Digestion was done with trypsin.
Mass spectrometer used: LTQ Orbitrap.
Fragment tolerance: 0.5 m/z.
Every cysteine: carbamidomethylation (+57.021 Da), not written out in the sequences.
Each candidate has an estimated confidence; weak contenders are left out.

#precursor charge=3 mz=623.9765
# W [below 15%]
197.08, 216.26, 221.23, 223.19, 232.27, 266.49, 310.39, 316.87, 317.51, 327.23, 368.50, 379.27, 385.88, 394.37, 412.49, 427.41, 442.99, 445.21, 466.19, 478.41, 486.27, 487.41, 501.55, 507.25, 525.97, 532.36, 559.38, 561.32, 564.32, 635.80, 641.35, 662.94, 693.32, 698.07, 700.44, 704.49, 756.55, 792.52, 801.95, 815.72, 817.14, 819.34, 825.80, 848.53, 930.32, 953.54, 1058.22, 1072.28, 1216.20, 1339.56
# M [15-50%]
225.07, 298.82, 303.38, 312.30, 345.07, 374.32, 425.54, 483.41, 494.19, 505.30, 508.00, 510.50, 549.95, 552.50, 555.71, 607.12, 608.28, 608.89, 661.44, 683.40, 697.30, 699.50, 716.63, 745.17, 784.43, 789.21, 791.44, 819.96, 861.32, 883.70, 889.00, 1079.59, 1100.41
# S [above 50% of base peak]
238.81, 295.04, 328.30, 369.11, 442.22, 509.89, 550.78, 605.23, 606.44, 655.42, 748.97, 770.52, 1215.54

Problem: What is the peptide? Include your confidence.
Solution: YYSS[Phospho]PLPVLDPALAAGR
Confidence: 85%
Alternative assignments: YYS[Phospho]SPLPVLDPALAAGR (10%)
Localization is not certain.

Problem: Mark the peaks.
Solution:
232.27  y2
303.38  y3
327.23  b2
328.30  y7++
374.32  y4
385.88  y8++
442.22  y9++
550.78  b9++
559.38  b10-H3PO4++
655.42  y7
693.32  b6-H3PO4
748.97  b13++
770.52  y8
784.43  b14++
791.44  b6
792.52  b6 13C
819.96  b15++
848.53  b16++
883.70  y9
1079.59  y11
1215.54  b10

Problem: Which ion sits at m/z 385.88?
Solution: Assignment for m/z 385.88: y8++, i.e. the last 8 residues (DPALAAGR), charge 2+.

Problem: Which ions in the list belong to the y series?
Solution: y2, y3, y4, y7, y8, y9 and y11.